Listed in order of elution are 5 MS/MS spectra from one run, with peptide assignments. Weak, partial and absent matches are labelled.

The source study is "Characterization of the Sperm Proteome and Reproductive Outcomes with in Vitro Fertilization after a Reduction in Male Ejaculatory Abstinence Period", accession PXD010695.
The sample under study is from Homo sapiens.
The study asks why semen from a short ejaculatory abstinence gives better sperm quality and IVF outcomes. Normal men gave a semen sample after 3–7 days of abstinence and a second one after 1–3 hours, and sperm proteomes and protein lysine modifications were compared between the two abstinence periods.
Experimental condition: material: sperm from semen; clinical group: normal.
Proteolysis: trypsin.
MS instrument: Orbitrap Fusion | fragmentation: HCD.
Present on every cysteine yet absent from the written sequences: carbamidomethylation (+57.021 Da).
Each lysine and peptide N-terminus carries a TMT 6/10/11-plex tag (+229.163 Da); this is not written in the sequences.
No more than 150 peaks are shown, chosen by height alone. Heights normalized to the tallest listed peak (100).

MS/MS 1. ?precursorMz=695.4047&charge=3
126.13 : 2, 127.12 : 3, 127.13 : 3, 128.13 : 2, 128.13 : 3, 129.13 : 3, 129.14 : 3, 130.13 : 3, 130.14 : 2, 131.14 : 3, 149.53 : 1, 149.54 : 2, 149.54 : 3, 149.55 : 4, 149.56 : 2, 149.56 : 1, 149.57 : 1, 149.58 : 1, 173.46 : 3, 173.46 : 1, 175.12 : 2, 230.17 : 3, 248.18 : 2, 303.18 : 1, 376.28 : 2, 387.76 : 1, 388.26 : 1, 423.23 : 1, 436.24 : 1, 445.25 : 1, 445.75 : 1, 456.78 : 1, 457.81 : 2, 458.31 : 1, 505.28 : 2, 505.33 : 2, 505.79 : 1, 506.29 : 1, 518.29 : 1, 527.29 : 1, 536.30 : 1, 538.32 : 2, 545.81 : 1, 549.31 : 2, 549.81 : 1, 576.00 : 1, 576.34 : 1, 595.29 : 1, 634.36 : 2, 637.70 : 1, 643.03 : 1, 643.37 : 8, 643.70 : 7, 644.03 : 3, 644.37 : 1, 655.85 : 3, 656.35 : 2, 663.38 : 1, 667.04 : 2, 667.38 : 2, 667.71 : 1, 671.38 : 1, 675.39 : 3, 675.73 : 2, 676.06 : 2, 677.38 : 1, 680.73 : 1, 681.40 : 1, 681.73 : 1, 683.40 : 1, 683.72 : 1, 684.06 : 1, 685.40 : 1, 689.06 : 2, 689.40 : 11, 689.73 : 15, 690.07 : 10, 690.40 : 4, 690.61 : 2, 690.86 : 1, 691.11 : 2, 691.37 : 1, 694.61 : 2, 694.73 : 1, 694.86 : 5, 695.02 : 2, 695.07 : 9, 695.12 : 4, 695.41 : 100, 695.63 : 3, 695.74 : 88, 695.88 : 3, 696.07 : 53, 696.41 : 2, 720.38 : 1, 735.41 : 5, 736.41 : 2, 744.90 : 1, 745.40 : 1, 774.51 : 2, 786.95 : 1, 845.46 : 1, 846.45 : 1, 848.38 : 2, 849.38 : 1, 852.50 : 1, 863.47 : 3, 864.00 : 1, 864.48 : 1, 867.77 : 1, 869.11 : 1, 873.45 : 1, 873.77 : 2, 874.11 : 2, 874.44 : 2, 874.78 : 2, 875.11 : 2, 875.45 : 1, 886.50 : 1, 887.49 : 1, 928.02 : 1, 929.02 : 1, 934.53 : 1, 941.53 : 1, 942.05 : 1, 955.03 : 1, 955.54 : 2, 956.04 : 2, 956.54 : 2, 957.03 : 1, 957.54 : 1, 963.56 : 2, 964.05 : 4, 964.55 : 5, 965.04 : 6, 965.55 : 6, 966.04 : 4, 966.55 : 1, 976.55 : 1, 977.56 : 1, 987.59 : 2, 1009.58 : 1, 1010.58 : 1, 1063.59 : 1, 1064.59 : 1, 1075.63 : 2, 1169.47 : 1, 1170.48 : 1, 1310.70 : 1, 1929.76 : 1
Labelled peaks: y1 +R at 175.12, y4 +EKL at 774.51, y4^2+ at 387.76, y6 +SD at 976.55, y7 +V at 1075.63, y7^2+ at 538.32, y11^2+ at 852.50, b5 at 1009.58, b5^2+ at 505.28, b8 +VSD at 1310.70, b8^2+ at 655.85, b9^2+ +E at 720.38, b11^2+ +KL at 955.54, parent-18^3+ at 689.40, parent^3+ at 695.41, whole tag at 230.17, reporter at 126.13, reporter at 127.12, reporter at 127.13, reporter at 128.13, reporter at 128.13, reporter at 129.13, reporter at 129.14, reporter at 130.13, reporter at 130.14, reporter at 131.14, y4^2+ M+1 at 388.26, b8^2+ M+1 at 656.35, parent-18^3+ M+1 at 689.73, parent-18^3+ M+2 at 690.07, parent-18^3+ M+3 at 690.40, parent^3+ M+1 at 695.74, parent^3+ M+2 at 696.07, parent^3+ M+3 at 696.41, b11^2+ M+1 at 956.04, b11^2+ M+2 at 956.54, b11^2+ M+3 at 957.03, y6 M+1 at 977.56, b5 M+1 at 1010.58
Call: EVGKDVSDEKLR with a sodium ion in place of a proton (+21.982 Da) (unlocalised)
Reliability: good, 90%
Alternative assignments: none found
From protein: Citrate synthase, mitochondrial (CS, O75390)

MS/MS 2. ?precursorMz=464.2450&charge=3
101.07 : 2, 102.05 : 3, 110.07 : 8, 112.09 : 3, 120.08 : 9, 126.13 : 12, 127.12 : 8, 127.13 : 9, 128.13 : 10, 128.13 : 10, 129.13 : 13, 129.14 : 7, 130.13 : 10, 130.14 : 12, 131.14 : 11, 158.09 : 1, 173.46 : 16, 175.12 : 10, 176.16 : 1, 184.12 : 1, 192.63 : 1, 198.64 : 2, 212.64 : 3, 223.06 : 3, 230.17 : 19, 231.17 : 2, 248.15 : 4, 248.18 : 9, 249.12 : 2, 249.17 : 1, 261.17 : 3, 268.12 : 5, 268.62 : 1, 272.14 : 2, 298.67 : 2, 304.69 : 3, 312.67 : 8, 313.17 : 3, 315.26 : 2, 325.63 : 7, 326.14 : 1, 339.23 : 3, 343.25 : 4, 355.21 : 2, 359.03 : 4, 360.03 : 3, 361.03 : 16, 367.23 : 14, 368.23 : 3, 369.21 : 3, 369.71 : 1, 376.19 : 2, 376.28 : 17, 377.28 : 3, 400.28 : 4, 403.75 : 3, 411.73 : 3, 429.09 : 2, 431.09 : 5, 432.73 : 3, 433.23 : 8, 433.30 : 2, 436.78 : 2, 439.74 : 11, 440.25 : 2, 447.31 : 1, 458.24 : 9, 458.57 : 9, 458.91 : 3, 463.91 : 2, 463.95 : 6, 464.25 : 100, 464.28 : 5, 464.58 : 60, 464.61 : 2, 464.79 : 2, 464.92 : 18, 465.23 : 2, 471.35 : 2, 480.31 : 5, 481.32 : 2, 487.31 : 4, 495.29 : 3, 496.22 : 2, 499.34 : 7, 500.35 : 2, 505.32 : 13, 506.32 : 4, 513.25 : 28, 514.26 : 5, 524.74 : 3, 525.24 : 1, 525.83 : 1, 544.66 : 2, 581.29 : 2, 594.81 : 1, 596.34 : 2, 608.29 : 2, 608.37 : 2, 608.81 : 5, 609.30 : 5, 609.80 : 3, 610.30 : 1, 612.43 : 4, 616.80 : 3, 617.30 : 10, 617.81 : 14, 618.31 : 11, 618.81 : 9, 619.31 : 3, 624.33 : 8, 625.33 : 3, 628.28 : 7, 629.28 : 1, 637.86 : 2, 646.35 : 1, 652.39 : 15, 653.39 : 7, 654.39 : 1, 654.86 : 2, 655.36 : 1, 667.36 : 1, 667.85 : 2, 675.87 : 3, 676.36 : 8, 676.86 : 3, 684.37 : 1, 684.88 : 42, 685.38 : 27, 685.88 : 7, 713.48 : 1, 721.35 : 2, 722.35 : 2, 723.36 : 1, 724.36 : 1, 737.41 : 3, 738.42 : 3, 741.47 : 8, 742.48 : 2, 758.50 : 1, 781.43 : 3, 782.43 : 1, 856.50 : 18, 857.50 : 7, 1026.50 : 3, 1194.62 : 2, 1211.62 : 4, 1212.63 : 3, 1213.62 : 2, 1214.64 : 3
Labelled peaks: y1 +R at 175.12, y3 +SN at 376.19, y4 +H at 513.25, y5^2+ +D[Cation:Na] at 325.63, y9^2+ at 524.74, b1 +L at 343.25, b2 +G at 400.28, b3 +V at 499.34, b4 +I at 612.43, b5 +E at 741.47, b9^2+ at 608.81, y1-17 at 158.09, y2-17 at 272.14, a1 at 315.26, a3 at 471.35, a5 at 713.48, parent-18^3+ at 458.24, parent-17^3+ at 458.57, parent^3+ at 464.25, immonium E at 102.05, immonium H at 110.07, immonium R-17 at 112.09, whole tag at 230.17, reporter at 126.13, reporter at 127.12, reporter at 127.13, reporter at 128.13, reporter at 128.13, reporter at 129.13, reporter at 129.14, reporter at 130.13, reporter at 130.14, reporter at 131.14, whole tag M+1 at 231.17, y5^2+ M+1 at 326.14, parent-17^3+ M+1 at 458.91, parent^3+ M+1 at 464.58, parent^3+ M+2 at 464.92, b3 M+1 at 500.35, y4 M+1 at 514.26, y9^2+ M+1 at 525.24, b5 M+1 at 742.48
Call: LGVIEDHSNR with a sodium ion in place of a proton (+21.982 Da) (unlocalised)
Reliability: good, 90%
Alternative assignments: none found

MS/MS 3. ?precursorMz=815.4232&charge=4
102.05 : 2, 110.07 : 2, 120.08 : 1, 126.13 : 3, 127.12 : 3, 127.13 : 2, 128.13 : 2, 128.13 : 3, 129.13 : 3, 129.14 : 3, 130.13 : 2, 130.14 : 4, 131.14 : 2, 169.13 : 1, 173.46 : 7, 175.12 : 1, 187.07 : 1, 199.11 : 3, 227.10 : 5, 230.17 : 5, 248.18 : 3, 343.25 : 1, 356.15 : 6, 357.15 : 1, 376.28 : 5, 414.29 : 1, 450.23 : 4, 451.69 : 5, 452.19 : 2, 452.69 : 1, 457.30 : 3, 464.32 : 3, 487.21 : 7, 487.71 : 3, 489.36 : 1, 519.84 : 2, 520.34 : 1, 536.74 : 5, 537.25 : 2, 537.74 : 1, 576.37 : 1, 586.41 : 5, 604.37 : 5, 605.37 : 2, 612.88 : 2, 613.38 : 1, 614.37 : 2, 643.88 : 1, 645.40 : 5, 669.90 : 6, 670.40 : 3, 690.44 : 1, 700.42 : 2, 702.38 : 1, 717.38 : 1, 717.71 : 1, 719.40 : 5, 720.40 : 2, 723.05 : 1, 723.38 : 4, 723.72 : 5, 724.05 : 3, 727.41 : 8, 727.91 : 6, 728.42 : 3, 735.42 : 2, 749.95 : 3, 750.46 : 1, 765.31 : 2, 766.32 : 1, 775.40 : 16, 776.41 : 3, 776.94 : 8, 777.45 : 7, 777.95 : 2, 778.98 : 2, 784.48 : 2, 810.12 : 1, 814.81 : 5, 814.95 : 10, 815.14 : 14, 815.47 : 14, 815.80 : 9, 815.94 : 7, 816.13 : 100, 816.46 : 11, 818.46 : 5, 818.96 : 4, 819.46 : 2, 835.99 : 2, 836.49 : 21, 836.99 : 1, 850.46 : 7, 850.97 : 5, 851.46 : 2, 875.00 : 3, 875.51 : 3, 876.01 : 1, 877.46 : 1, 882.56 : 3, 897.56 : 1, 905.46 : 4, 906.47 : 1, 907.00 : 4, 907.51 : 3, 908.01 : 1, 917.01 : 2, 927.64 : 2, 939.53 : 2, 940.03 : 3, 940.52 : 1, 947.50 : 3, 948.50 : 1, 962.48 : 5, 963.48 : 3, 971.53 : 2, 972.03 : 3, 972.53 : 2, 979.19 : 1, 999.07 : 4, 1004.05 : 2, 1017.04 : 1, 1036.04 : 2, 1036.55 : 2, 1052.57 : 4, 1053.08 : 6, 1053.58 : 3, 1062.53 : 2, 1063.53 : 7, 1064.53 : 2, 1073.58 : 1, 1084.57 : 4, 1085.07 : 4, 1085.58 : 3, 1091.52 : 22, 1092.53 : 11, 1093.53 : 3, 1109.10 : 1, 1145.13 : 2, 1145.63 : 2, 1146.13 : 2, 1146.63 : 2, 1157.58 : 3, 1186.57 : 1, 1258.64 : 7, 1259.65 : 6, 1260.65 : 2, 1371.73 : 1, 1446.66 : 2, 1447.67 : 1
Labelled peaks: y1 +K at 376.28, y2 +L at 489.36, y3 +P at 586.41, y6 +PAQ at 882.56, y7^2+ +R at 519.84, y8^2+ +W at 612.88, y9^2+ +N at 669.90, y10^2+ +D at 727.41, y11^2+ +V at 776.94, y12^2+ +M[Oxidation] at 850.46, y13^2+ +L at 907.00, y14^2+ +E at 971.53, y15^2+ +E at 1036.04, y16^2+ +P at 1084.57, y16^3+ at 723.38, b1 +L at 343.25, b2 +N at 457.30, b3 +F at 604.37, b4 +N[Deamidated] at 719.40, b6 +GE at 905.46, b7 +G at 962.48, b8 +E at 1091.52, b11 +PEE at 1446.66, y12-64^2+ at 818.46, y13-64^2+ at 875.00, y14-64^2+ at 939.53, y15-64^2+ at 1004.05, y16-64^2+ at 1052.57, a3 at 576.37, a6 at 877.46, a8 at 1063.53, internal EPE at 356.15, immonium E at 102.05, immonium F at 120.08, whole tag at 230.17, reporter at 126.13, reporter at 127.12, reporter at 127.13, reporter at 128.13, reporter at 128.13, reporter at 129.13, reporter at 129.14, reporter at 130.13, reporter at 130.14, reporter at 131.14, internal EPE M+1 at 357.15, y7^2+ M+1 at 520.34, b3 M+1 at 605.37, y8^2+ M+1 at 613.38, y9^2+ M+1 at 670.40, b4 M+1 at 720.40, y16^3+ M+1 at 723.72, y16^3+ M+2 at 724.05, y10^2+ M+1 at 727.91, y10^2+ M+2 at 728.42, y11^2+ M+1 at 777.45, y11^2+ M+2 at 777.95, y12-64^2+ M+1 at 818.96, y12-64^2+ M+2 at 819.46, y12^2+ M+1 at 850.97, y12^2+ M+2 at 851.46, y13-64^2+ M+1 at 875.51, y13-64^2+ M+2 at 876.01, y13^2+ M+1 at 907.51, y13^2+ M+2 at 908.01, y14-64^2+ M+1 at 940.03, y14-64^2+ M+2 at 940.52, b7 M+1 at 963.48, y14^2+ M+1 at 972.03, y14^2+ M+2 at 972.53, y15^2+ M+1 at 1036.55, y16-64^2+ M+1 at 1053.08, y16-64^2+ M+2 at 1053.58, a8 M+1 at 1064.53, y16^2+ M+1 at 1085.07, y16^2+ M+2 at 1085.58, b8 M+1 at 1092.53, b8 M+2 at 1093.53, b11 M+1 at 1447.67
Call: LNFN[Deamidated]GEGEPEELM[Oxidation]VDNWRPAQPLK
Reliability: firm, 99%
Alternative assignments: none found
Formula: C139[13C]8H226N34[15N]2O45S; Share of listed intensity explained: 44%; From protein: Carbonic anhydrase 2 (CA2, P00918); Order taken from the database: G5-E6, P19-Q21

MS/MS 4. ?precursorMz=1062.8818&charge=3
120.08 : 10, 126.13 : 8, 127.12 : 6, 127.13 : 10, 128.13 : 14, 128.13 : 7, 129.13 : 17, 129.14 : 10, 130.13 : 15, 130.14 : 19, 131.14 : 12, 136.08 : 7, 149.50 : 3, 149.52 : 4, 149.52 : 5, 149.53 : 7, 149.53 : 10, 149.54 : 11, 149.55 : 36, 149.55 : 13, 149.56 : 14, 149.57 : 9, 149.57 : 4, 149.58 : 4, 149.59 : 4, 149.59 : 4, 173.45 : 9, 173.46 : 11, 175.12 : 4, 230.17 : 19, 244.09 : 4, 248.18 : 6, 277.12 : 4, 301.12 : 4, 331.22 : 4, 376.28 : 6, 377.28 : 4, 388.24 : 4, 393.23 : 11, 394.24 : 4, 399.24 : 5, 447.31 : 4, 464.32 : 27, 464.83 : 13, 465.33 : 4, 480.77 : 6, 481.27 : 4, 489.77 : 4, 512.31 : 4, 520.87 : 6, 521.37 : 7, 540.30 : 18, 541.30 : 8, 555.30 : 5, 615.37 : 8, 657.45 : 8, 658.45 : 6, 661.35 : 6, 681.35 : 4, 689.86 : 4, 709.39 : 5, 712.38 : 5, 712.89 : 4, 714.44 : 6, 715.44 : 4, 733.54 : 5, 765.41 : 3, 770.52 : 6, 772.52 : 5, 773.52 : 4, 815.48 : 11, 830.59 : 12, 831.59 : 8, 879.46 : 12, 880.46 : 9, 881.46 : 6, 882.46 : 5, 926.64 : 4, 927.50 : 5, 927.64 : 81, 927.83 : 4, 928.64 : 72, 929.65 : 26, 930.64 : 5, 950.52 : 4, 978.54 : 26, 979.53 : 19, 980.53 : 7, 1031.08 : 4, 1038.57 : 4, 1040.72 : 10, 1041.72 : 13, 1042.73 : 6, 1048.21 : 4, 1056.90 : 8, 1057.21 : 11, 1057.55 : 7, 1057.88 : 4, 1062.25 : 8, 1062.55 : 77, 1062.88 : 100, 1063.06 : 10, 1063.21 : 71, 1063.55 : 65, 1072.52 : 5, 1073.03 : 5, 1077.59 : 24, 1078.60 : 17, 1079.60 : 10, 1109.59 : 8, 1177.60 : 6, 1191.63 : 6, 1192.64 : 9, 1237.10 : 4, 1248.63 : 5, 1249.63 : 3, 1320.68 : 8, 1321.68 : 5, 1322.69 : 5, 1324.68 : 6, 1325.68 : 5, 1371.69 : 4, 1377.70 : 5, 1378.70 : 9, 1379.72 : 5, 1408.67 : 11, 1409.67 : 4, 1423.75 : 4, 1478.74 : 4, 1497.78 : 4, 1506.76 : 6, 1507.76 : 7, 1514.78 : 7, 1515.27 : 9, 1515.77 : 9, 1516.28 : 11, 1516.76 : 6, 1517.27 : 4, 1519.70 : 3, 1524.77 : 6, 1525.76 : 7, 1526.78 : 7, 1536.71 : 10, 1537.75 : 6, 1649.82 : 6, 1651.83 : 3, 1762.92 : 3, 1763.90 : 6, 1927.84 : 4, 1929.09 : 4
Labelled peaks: y1 +R at 175.12, y4^2+ +KNE at 388.24, y8 at 1177.60, y9 +A at 1248.63, y10 +C at 1408.67, y12 +IQ at 1649.82, b1 +T at 331.22, b4 +LGN at 615.37, b5 +V at 714.44, b6 +T at 815.48, b8 +YM at 1109.59, b10 +SQ at 1324.68, b11 +V at 1423.75, y11-17 at 1519.70, parent^3+ at 1062.55, immonium Y at 136.08, whole tag at 230.17, reporter at 126.13, reporter at 127.12, reporter at 127.13, reporter at 128.13, reporter at 128.13, reporter at 129.13, reporter at 129.14, reporter at 130.13, reporter at 130.14, reporter at 131.14, b5 M+1 at 715.44, parent^3+ M+1 at 1062.88, parent^3+ M+2 at 1063.21, parent^3+ M+3 at 1063.55, y9 M+1 at 1249.63, b10 M+1 at 1325.68, y10 M+1 at 1409.67
Call: TLGNVTYMSQVLIQCAGSEEKNER as its M+1 isotope
Reliability: firm, 98%
Alternative assignments: none found
Formula: C129[13C]8H227N35[15N]2O45S2; Share of listed intensity explained: 36%; From protein: Rho guanine nucleotide exchange factor 7 (ARHGEF7, Q14155); Order taken from the database: L2-N4, Y7-M8, S9-Q10, I13-Q14, G17-E20, K21-E23

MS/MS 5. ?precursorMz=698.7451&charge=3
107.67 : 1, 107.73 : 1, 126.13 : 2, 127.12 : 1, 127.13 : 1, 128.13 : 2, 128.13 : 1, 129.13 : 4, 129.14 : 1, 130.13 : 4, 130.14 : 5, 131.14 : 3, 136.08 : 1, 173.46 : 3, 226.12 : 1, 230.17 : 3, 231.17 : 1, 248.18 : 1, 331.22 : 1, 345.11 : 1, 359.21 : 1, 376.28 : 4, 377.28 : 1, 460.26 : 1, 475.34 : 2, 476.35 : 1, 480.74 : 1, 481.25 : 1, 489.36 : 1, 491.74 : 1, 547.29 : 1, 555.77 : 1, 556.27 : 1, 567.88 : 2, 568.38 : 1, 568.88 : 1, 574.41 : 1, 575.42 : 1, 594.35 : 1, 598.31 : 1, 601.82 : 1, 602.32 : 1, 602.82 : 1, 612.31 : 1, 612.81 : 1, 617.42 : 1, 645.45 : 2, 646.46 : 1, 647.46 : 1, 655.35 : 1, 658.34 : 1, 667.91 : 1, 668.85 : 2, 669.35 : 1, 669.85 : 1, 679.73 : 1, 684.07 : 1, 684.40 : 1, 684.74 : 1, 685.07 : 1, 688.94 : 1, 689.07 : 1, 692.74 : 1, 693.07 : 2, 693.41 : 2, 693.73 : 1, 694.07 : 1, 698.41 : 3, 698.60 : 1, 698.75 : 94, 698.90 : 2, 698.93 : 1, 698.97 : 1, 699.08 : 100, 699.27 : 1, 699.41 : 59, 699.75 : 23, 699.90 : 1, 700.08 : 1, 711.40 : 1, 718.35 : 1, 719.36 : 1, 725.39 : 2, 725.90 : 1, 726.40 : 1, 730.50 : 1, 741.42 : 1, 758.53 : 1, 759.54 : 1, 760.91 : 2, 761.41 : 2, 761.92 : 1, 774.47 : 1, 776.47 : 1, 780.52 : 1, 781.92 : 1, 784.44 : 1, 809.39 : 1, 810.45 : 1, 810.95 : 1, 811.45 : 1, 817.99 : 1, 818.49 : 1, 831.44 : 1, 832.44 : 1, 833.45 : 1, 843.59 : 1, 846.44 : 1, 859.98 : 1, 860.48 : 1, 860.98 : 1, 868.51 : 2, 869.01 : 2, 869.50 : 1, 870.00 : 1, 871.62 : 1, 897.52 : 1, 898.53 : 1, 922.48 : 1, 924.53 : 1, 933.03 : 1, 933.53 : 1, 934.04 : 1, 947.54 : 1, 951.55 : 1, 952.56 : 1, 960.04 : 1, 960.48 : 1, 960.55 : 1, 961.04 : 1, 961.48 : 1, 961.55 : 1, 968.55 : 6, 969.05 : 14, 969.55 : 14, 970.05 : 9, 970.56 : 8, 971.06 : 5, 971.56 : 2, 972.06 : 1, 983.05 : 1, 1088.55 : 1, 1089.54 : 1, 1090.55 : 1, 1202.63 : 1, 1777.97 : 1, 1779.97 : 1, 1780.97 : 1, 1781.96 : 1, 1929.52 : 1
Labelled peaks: -
Call: not identified